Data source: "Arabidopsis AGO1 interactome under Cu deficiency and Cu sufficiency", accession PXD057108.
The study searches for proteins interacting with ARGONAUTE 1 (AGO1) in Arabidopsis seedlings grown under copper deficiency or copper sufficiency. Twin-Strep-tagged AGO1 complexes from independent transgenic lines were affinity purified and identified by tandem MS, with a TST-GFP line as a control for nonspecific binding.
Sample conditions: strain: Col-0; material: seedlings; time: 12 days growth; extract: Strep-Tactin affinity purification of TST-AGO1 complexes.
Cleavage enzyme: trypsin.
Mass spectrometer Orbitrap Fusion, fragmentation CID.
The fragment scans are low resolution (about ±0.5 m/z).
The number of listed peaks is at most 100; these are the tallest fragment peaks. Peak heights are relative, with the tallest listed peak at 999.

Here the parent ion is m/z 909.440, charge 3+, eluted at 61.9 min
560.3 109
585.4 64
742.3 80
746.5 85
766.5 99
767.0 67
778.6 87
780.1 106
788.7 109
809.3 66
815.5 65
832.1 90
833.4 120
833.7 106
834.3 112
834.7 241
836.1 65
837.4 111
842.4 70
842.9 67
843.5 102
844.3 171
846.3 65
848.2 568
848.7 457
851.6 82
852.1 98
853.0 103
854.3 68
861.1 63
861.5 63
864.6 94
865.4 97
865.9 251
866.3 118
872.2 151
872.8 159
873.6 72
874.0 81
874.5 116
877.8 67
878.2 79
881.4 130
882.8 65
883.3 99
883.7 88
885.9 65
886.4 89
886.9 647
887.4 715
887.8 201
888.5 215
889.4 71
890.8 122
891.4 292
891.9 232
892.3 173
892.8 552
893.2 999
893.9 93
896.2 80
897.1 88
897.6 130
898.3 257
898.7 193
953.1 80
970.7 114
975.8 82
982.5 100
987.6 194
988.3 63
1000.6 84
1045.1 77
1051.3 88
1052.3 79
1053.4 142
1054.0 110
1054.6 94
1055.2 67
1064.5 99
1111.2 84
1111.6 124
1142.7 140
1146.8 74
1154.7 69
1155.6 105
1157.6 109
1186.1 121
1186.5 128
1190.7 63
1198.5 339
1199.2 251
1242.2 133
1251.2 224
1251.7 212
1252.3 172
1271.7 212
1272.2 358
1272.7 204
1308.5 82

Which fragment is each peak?
560.3 = y4, 766.5 = y12 2+, 891.4 = y14 2+ +SY, 1111.2 = y18 2+, 1154.7 = y19 2+ +S, 1198.5 = y20 2+ +S, 1271.7 = y21 2+ +F, 746.5 = y5 or b14-H2O 2+, 848.2 = y13 2+ or y21 3+

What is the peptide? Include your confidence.
LAFSSDNPLSYKEGEQTLWSYYK [99%]

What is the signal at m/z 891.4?
m/z 891.4 is identified as y14 2+, representing the last 14 residues (SYKEGEQTLWSYYK), charge 2+.